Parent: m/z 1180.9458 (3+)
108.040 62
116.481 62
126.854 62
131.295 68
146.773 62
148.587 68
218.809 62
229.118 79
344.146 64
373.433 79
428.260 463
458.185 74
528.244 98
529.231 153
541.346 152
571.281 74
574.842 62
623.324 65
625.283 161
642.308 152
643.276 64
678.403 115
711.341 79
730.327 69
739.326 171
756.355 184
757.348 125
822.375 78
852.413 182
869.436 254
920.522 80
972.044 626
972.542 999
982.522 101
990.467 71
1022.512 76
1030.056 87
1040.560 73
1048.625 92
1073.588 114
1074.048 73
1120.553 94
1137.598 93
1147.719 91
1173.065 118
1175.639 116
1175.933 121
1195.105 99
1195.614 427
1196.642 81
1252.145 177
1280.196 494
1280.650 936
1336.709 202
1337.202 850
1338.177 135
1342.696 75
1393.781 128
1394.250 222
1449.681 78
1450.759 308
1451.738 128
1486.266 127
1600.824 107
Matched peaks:
| m/z | ion |
|---|---|
| 428.260 | y4 |
| 541.346 | y5 |
| 678.403 | y6 |
| 920.522 | y8 |
| 1048.625 | y9 |
| 972.044 | y18^2 |
| 1137.598 | y21^2 |
| 1195.105 | y22^2 |
| 1336.709 | y25^2 |
| 229.118 | b2 |
| 571.281 | b5 |
| 642.308 | b6 |
| 756.355 | b7 |
| 869.436 | b8 |
| 982.522 | b9 |
| 625.283 | b6-NH3 |
| 739.326 | b7-NH3 |
| 852.413 | b8-NH3 |
| 1022.512 | b10-NH3 |
| 344.146 | internal-DID |
| 458.185 | internal-DIDN |
| 972.542 | y18^2+i |
Sequences that fit:
1. IDIDNANILGLDESDPNGADDIIVKELHLPVGR 90%
Chemical formula: C153H250N42O54; Calculated monoisotopic mass: 3539.8108 Da; Share of listed intensity explained: 41%; Backbone bonds with an ion: 14 of 32; Protein: Cytochrome c oxidase subunit 2 (Celly_1862, F0RCI8); Organism: Cellulophaga lytica; Observed mass: 3539.816 Da

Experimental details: Species in the dataset: Cellulophaga lytica and Pseudosulfitobacter pseudonitzschiae. Cleaved with trypsin. Acquired on Orbitrap Exploris 480 with HCD.